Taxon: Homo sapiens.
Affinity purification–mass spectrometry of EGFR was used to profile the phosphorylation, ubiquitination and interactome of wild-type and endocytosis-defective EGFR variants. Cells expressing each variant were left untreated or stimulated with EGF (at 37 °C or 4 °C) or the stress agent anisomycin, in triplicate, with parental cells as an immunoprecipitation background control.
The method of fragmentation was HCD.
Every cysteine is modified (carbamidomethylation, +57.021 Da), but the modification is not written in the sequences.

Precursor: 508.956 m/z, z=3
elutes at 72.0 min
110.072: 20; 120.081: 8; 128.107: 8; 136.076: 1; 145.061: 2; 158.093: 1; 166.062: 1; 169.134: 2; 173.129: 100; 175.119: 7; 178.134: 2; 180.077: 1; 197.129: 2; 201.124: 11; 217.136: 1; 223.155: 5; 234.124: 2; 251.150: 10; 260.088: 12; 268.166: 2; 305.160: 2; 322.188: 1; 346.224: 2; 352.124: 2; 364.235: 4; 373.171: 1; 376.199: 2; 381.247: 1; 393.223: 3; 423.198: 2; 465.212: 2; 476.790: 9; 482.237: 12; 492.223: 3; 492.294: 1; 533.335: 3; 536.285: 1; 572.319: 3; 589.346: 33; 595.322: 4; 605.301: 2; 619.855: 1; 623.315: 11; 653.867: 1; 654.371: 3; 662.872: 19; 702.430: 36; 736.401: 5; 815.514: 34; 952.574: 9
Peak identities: 175.12 is y1+ +R; 322.19 is y2+ +F; 393.22 is y3+ +A; 492.29 is y4+ +V; 589.35 is y5+ +P; 702.43 is y6+ +L; 815.51 is y7+ +I; 952.57 is y8+ +H; 476.79 is y8++; 533.34 is y9++ +L; 662.87 is y12++ +SGD; 201.12 is b2+ +SI; 158.09 is y1-NH3+; 305.16 is y2-NH3+; 376.20 is y3-NH3+; 572.32 is y5-NH3+; 653.87 is y12-H2O++; 173.13 is a2+; 145.06 is int SG; 169.13 is int PV-CO; 197.13 is int PV; 223.16 is int LH-CO; 251.15 is int LH; 260.09 is int SGD; 268.17 is int PVA; 364.24 is int LHI; 373.17 is int ISGD; 381.25 is int LPVA; 423.20 is int GDLH; 110.07 is imm(H); 120.08 is imm(F)
Proposed sequence: SISGDLHILPVAFR, probability 0.99
PTMs: none; Monoisotopic mass: 1523.8460 Da; Matched intensity: 84%; From protein: Epidermal growth factor receptor (EGFR, P00533); Protein positions: 364-377; Residues the ladder does not order: S1-I2, S3-D5